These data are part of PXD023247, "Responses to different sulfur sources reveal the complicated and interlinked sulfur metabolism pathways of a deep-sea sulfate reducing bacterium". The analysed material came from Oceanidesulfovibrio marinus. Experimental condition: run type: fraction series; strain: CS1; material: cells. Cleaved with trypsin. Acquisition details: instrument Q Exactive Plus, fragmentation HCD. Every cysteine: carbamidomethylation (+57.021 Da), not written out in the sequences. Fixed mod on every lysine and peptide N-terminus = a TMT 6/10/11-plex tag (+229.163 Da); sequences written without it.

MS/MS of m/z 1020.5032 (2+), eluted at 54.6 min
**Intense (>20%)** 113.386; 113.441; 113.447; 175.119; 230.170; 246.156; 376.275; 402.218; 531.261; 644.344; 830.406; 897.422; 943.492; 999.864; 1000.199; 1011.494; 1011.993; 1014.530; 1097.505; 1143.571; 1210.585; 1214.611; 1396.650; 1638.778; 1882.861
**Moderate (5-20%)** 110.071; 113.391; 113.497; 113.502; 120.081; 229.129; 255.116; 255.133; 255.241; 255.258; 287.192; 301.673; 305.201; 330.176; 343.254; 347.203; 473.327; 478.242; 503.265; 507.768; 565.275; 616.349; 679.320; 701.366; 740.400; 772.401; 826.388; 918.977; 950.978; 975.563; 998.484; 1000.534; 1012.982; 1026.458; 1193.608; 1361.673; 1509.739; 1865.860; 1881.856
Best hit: GDEIGELAEAFNSMTAR
Reliability: 99%
Molecular formula: C83[13C]4H139N22[15N]O31S; Calculated monoisotopic mass: 2038.9833 Da; Mass error: +4.2 ppm; Cleavages seen: 16 of 16; Measured neutral mass: 2038.992 Da; Order taken from the database: none
Annotation:
F immonium	120.081
y1	175.119
y2-NH3	229.129
tag ion	230.170
y2	246.156
b1	287.192
y3-NH3	330.176
y3	347.203
b2	402.218
y4	478.242
a3	503.265
b3	531.261
y5	565.275
a4	616.349
b4	644.344
y6	679.320
b5	701.366
y7	826.388
b6	830.406
y8	897.422
b7	943.492
precursor-H2O²⁺	1011.494
precursor-NH3²⁺	1011.993
b8	1014.530
y9	1026.458
y10	1097.505
b9	1143.571
y11	1210.585
b10	1214.611
b11	1361.673
y13	1396.650
y14	1509.739
y15	1638.778
b16	1865.860